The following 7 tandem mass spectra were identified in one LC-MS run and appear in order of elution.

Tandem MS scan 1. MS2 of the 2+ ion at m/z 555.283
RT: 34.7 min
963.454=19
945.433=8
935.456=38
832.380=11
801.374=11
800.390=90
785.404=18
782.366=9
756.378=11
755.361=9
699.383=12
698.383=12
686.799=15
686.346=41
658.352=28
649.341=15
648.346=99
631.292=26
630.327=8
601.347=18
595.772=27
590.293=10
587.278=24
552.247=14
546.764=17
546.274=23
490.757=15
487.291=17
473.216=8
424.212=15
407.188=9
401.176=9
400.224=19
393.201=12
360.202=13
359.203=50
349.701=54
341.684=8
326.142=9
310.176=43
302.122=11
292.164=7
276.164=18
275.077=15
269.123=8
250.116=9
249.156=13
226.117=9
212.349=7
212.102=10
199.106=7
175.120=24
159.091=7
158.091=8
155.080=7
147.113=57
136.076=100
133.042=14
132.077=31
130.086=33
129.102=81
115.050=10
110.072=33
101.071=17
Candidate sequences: {"ERDVSVNYK": "99%"}
Bonds covered: 6 of 8
Fragment annotation:
963.454=19 "b8"
945.433=8 "b8-H2O"
935.456=38 "a8"
832.380=11 "none"
801.374=11 "none"
800.390=90 "b7"
785.404=18 "none"
782.366=9 "none"
756.378=11 "none"
755.361=9 "none"
699.383=12 "none"
698.383=12 "none"
686.799=15 "none"
686.346=41 "b6"
658.352=28 "a6"
649.341=15 "none"
648.346=99 "none"
631.292=26 "none"
630.327=8 "none"
601.347=18 "none"
595.772=27 "none"
590.293=10 "none"
587.278=24 "b5"
552.247=14 "none"
546.764=17 "prec-NH3^2+"
546.274=23 "prec-H2O^2+"
490.757=15 "y8^2+"
487.291=17 "none"
473.216=8 "none"
424.212=15 "none"
407.188=9 "y3-NH3"
401.176=9 "b3"
400.224=19 "none"
393.201=12 "none"
360.202=13 "none"
359.203=50 "none"
349.701=54 "none"
341.684=8 "none"
326.142=9 "none"
310.176=43 "y2"
302.122=11 "none"
292.164=7 "y2-H2O"
276.164=18 "none"
275.077=15 "none"
269.123=8 "b2-NH3"
250.116=9 "none"
249.156=13 "none"
226.117=9 "none"
212.349=7 "none"
212.102=10 "none"
199.106=7 "none"
175.120=24 "none"
159.091=7 "none"
158.091=8 "none"
155.080=7 "none"
147.113=57 "y1"
136.076=100 "imm(Y)"
133.042=14 "none"
132.077=31 "none"
130.086=33 "y1-NH3"
129.102=81 "y1-H2O"
115.050=10 "none"
110.072=33 "none"
101.071=17 "none"

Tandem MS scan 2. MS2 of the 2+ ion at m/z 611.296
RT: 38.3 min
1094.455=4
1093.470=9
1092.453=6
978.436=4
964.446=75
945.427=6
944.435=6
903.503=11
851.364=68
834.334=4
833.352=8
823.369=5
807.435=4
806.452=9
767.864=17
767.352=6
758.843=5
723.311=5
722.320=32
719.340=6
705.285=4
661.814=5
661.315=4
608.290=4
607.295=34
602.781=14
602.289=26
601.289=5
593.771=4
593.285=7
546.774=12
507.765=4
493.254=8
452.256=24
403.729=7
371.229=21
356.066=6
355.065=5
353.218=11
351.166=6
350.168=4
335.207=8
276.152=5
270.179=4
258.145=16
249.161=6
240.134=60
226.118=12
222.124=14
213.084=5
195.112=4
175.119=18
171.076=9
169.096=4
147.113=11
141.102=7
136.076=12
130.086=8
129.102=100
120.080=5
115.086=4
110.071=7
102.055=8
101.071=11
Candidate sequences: {"EKIEDNGNFR": "99%"}
Bonds covered: 7 of 9
Fragment annotation:
1094.455=4 "none"
1093.470=9 "none"
1092.453=6 "none"
978.436=4 "none"
964.446=75 "y8"
945.427=6 "none"
944.435=6 "none"
903.503=11 "none"
851.364=68 "y7"
834.334=4 "y7-NH3"
833.352=8 "y7-H2O"
823.369=5 "none"
807.435=4 "none"
806.452=9 "none"
767.864=17 "none"
767.352=6 "none"
758.843=5 "none"
723.311=5 "none"
722.320=32 "y6"
719.340=6 "none"
705.285=4 "none"
661.814=5 "none"
661.315=4 "none"
608.290=4 "none"
607.295=34 "y5"
602.781=14 "prec-NH3^2+"
602.289=26 "prec-H2O^2+"
601.289=5 "none"
593.771=4 "none"
593.285=7 "none"
546.774=12 "y9^2+"
507.765=4 "none"
493.254=8 "y4"
452.256=24 "none"
403.729=7 "none"
371.229=21 "b3"
356.066=6 "none"
355.065=5 "none"
353.218=11 "b3-H2O"
351.166=6 "none"
350.168=4 "none"
335.207=8 "none"
276.152=5 "none"
270.179=4 "none"
258.145=16 "b2"
249.161=6 "none"
240.134=60 "b2-H2O"
226.118=12 "none"
222.124=14 "none"
213.084=5 "none"
195.112=4 "none"
175.119=18 "y1"
171.076=9 "none"
169.096=4 "none"
147.113=11 "none"
141.102=7 "none"
136.076=12 "none"
130.086=8 "none"
129.102=100 "none"
120.080=5 "imm(F)"
115.086=4 "none"
110.071=7 "none"
102.055=8 "a1"
101.071=11 "none"

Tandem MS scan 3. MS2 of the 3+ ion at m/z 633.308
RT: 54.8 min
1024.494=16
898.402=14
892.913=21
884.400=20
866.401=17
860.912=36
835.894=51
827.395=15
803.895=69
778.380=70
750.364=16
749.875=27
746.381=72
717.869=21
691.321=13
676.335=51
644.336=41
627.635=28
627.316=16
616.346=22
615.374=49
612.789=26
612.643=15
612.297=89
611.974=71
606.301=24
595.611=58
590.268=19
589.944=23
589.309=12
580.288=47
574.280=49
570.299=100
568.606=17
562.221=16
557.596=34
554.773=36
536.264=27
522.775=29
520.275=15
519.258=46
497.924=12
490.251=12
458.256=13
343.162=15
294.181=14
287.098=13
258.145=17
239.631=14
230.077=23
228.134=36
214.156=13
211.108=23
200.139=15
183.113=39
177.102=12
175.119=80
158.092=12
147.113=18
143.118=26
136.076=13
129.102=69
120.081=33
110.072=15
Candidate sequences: {"LNDGFKDEATVTEM[Oxidation]RR": "99%"}
Bonds covered: 9 of 15
Fragment annotation:
1024.494=16 "none"
898.402=14 "none"
892.913=21 "y15^2+"
884.400=20 "y15-NH3^2+"
866.401=17 "none"
860.912=36 "y15-CH4SO^2+"
835.894=51 "y14^2+"
827.395=15 "none"
803.895=69 "y14-CH4SO^2+"
778.380=70 "y13^2+"
750.364=16 "none"
749.875=27 "y12^2+"
746.381=72 "y13-CH4SO^2+"
717.869=21 "y12-CH4SO^2+"
691.321=13 "y5-NH3"
676.335=51 "y11^2+"
644.336=41 "y11-CH4SO^2+"
627.635=28 "prec-NH3^3+"
627.316=16 "none"
616.346=22 "none"
615.374=49 "none"
612.789=26 "none"
612.643=15 "none"
612.297=89 "none"
611.974=71 "prec-CH4SO^3+"
606.301=24 "none"
595.611=58 "y15^3+"
590.268=19 "y4-NH3"
589.944=23 "none"
589.309=12 "none"
580.288=47 "none"
574.280=49 "none"
570.299=100 "none"
568.606=17 "none"
562.221=16 "none"
557.596=34 "y14^3+"
554.773=36 "y9^2+"
536.264=27 "none"
522.775=29 "y9-CH4SO^2+"
520.275=15 "none"
519.258=46 "y13^3+"
497.924=12 "none"
490.251=12 "y8^2+"
458.256=13 "y8-CH4SO^2+"
343.162=15 "b3"
294.181=14 "none"
287.098=13 "int NDG"
258.145=17 "none"
239.631=14 "y3^2+"
230.077=23 "none"
228.134=36 "b2"
214.156=13 "none"
211.108=23 "b2-NH3"
200.139=15 "a2"
183.113=39 "none"
177.102=12 "none"
175.119=80 "y1"
158.092=12 "y1-NH3"
147.113=18 "none"
143.118=26 "none"
136.076=13 "none"
129.102=69 "none"
120.081=33 "imm(F)"
110.072=15 "none"

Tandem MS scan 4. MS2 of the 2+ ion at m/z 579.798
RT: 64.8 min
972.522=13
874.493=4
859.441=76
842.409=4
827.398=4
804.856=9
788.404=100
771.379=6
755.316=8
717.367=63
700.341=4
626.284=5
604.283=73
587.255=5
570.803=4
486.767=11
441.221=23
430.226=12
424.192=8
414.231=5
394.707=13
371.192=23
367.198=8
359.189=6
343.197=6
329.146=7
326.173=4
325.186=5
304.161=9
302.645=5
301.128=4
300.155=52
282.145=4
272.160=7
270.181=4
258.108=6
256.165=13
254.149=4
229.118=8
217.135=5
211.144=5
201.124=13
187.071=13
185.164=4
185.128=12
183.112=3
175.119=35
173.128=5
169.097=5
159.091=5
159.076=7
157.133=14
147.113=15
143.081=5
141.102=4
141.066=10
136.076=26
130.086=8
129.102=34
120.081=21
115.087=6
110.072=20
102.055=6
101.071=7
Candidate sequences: {"ADLAAIYHER": "99%"}
Bonds covered: 8 of 9
Fragment annotation:
972.522=13 "y8"
874.493=4 "none"
859.441=76 "y7"
842.409=4 "y7-NH3"
827.398=4 "none"
804.856=9 "none"
788.404=100 "y6"
771.379=6 "y6-NH3"
755.316=8 "none"
717.367=63 "y5"
700.341=4 "y5-NH3"
626.284=5 "none"
604.283=73 "y4"
587.255=5 "y4-NH3"
570.803=4 "none"
486.767=11 "y8^2+"
441.221=23 "y3"
430.226=12 "y7^2+"
424.192=8 "y3-NH3"
414.231=5 "none"
394.707=13 "y6^2+"
371.192=23 "b4"
367.198=8 "none"
359.189=6 "y5^2+"
343.197=6 "a4"
329.146=7 "none"
326.173=4 "none"
325.186=5 "none"
304.161=9 "y2"
302.645=5 "none"
301.128=4 "int YH"
300.155=52 "b3"
282.145=4 "b3-H2O"
272.160=7 "a3"
270.181=4 "none"
258.108=6 "none"
256.165=13 "int LAA"
254.149=4 "none"
229.118=8 "int DL"
217.135=5 "none"
211.144=5 "none"
201.124=13 "int DL-CO"
187.071=13 "b2"
185.164=4 "none"
185.128=12 "int LA"
183.112=3 "none"
175.119=35 "y1"
173.128=5 "none"
169.097=5 "none"
159.091=5 "none"
159.076=7 "a2"
157.133=14 "int LA-CO"
147.113=15 "none"
143.081=5 "int AA"
141.102=4 "none"
141.066=10 "none"
136.076=26 "imm(Y)"
130.086=8 "none"
129.102=34 "none"
120.081=21 "none"
115.087=6 "int AA-CO"
110.072=20 "imm(H)"
102.055=6 "imm(E)"
101.071=7 "none"

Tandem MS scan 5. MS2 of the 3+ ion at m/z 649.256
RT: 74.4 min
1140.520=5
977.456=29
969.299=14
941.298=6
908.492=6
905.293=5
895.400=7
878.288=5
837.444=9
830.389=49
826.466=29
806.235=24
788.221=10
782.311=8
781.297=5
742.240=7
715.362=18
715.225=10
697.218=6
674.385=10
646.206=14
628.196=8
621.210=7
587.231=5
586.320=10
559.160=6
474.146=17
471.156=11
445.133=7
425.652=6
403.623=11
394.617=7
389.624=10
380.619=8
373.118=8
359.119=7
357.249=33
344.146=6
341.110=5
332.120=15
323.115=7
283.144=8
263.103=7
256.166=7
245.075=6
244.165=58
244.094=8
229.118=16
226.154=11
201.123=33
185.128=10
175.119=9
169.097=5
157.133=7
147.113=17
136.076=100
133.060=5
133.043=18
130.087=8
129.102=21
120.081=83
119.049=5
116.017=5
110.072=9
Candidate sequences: {"C[Carbamidomethyl]M[Oxidation]HGGSC[Carbamidomethyl]YFDENDLPK": "99%"}
Bonds covered: 10 of 15
Fragment annotation:
1140.520=5 "y9"
977.456=29 "y8"
969.299=14 "b8"
941.298=6 "none"
908.492=6 "none"
905.293=5 "none"
895.400=7 "none"
878.288=5 "none"
837.444=9 "none"
830.389=49 "y7"
826.466=29 "none"
806.235=24 "b7"
788.221=10 "b7-H2O"
782.311=8 "none"
781.297=5 "none"
742.240=7 "b7-CH4SO"
715.362=18 "y6"
715.225=10 "none"
697.218=6 "none"
674.385=10 "none"
646.206=14 "b6"
628.196=8 "b6-H2O"
621.210=7 "none"
587.231=5 "none"
586.320=10 "y5"
559.160=6 "none"
474.146=17 "int DEND"
471.156=11 "none"
445.133=7 "b3"
425.652=6 "none"
403.623=11 "b7^2+"
394.617=7 "b7-H2O^2+"
389.624=10 "none"
380.619=8 "none"
373.118=8 "none"
359.119=7 "int DEN"
357.249=33 "y3"
344.146=6 "none"
341.110=5 "int DEN-H2O"
332.120=15 "none"
323.115=7 "none"
283.144=8 "none"
263.103=7 "int FD"
256.166=7 "none"
245.075=6 "int DE"
244.165=58 "y2"
244.094=8 "int EN"
229.118=16 "int DL"
226.154=11 "y2-H2O"
201.123=33 "int DL-CO"
185.128=10 "none"
175.119=9 "none"
169.097=5 "none"
157.133=7 "none"
147.113=17 "y1"
136.076=100 "imm(Y)"
133.060=5 "none"
133.043=18 "a1"
130.087=8 "y1-NH3"
129.102=21 "y1-H2O"
120.081=83 "imm(F)"
119.049=5 "none"
116.017=5 "none"
110.072=9 "imm(H)"

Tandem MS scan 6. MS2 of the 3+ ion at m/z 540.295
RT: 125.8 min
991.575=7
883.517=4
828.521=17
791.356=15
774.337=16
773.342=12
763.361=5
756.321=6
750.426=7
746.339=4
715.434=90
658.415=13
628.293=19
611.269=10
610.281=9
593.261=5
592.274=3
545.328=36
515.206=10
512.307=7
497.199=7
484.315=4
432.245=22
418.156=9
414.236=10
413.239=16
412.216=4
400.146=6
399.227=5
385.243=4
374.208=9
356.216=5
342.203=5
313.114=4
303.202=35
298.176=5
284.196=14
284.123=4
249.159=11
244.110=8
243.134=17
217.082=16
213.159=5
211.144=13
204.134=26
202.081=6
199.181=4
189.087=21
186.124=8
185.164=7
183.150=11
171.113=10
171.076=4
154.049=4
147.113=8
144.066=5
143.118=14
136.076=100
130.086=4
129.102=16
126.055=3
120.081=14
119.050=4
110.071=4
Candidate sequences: {"SENSPLYIGILEVGK": "99%"}
Bonds covered: 12 of 14
Fragment annotation:
991.575=7 "y9"
883.517=4 "none"
828.521=17 "y8"
791.356=15 "b7"
774.337=16 "b7-NH3"
773.342=12 "b7-H2O"
763.361=5 "a7"
756.321=6 "none"
750.426=7 "none"
746.339=4 "none"
715.434=90 "y7"
658.415=13 "y6"
628.293=19 "b6"
611.269=10 "b6-NH3"
610.281=9 "b6-H2O"
593.261=5 "none"
592.274=3 "none"
545.328=36 "y5"
515.206=10 "b5"
512.307=7 "none"
497.199=7 "b5-H2O"
484.315=4 "none"
432.245=22 "y4"
418.156=9 "b4"
414.236=10 "y4-H2O"
413.239=16 "int GILE"
412.216=4 "int NSPL"
400.146=6 "b4-H2O"
399.227=5 "int LEVG"
385.243=4 "none"
374.208=9 "int PLY"
356.216=5 "int ILE"
342.203=5 "int LEV"
313.114=4 "b3-H2O"
303.202=35 "y3"
298.176=5 "int SPL"
284.196=14 "int IGI"
284.123=4 "none"
249.159=11 "none"
244.110=8 "none"
243.134=17 "int LE"
217.082=16 "b2"
213.159=5 "none"
211.144=13 "int PL"
204.134=26 "y2"
202.081=6 "int NS"
199.181=4 "none"
189.087=21 "a2"
186.124=8 "y2-H2O"
185.164=7 "none"
183.150=11 "int PL-CO"
171.113=10 "int IG"
171.076=4 "none"
154.049=4 "none"
147.113=8 "y1"
144.066=5 "none"
143.118=14 "int IG-CO"
136.076=100 "imm(Y)"
130.086=4 "y1-NH3"
129.102=16 "y1-H2O"
126.055=3 "none"
120.081=14 "none"
119.050=4 "none"
110.071=4 "none"

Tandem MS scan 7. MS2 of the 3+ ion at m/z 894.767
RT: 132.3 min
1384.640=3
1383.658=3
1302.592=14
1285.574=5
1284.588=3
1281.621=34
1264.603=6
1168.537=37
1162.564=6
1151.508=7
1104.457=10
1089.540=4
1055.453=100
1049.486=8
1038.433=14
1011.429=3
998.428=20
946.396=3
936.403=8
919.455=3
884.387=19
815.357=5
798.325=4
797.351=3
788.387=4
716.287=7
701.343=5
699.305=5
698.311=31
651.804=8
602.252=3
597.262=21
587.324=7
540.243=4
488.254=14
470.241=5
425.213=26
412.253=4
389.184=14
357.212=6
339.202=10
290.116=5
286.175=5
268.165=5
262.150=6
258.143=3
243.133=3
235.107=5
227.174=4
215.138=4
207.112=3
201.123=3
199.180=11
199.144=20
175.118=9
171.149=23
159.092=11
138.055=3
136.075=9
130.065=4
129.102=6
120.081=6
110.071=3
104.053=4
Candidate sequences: {"VVSAMVNSLDDNGVLIGNWTGDYSR": "99%"}
Bonds covered: 18 of 24
Fragment annotation:
1384.640=3 "b14-NH3"
1383.658=3 "b14-H2O"
1302.592=14 "b13"
1285.574=5 "b13-NH3"
1284.588=3 "b13-H2O"
1281.621=34 "y11"
1264.603=6 "y11-NH3"
1168.537=37 "y10"
1162.564=6 "none"
1151.508=7 "y10-NH3"
1104.457=10 "none"
1089.540=4 "none"
1055.453=100 "y9"
1049.486=8 "none"
1038.433=14 "y9-NH3"
1011.429=3 "none"
998.428=20 "y8"
946.396=3 "none"
936.403=8 "none"
919.455=3 "none"
884.387=19 "y7"
815.357=5 "none"
798.325=4 "none"
797.351=3 "none"
788.387=4 "b8"
716.287=7 "none"
701.343=5 "none"
699.305=5 "none"
698.311=31 "y6"
651.804=8 "none"
602.252=3 "none"
597.262=21 "y5"
587.324=7 "b6"
540.243=4 "y4"
488.254=14 "b5"
470.241=5 "b5-H2O"
425.213=26 "y3"
412.253=4 "none"
389.184=14 "int VSAM"
357.212=6 "b4"
339.202=10 "b4-H2O"
290.116=5 "int SAM"
286.175=5 "b3"
268.165=5 "b3-H2O"
262.150=6 "y2"
258.143=3 "int VSA"
243.133=3 "none"
235.107=5 "none"
227.174=4 "int LI"
215.138=4 "none"
207.112=3 "none"
201.123=3 "int SL"
199.180=11 "int LI-CO"
199.144=20 "b2"
175.118=9 "y1"
171.149=23 "a2"
159.092=11 "imm(W)"
138.055=3 "none"
136.075=9 "imm(Y)"
130.065=4 "none"
129.102=6 "none"
120.081=6 "none"
110.071=3 "none"
104.053=4 "imm(M)"

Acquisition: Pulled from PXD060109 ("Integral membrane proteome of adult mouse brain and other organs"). Origin (species): Mus musculus. Membrane preparations extracted with 100 mM Na2CO3 pH 11, pellets solubilized in ComplexioLyte91, short SDS-PAGE, in-gel tryptic digestion; nanoLC C18 reversed-phase, LTQ Orbitrap XL (also Q Exactive HF-X), label-free quantification. Recorded for this sample: genotype: wild type; material: kidney; extract: integral membrane fraction (carbonate-extracted); time: adult. Protease: trypsin.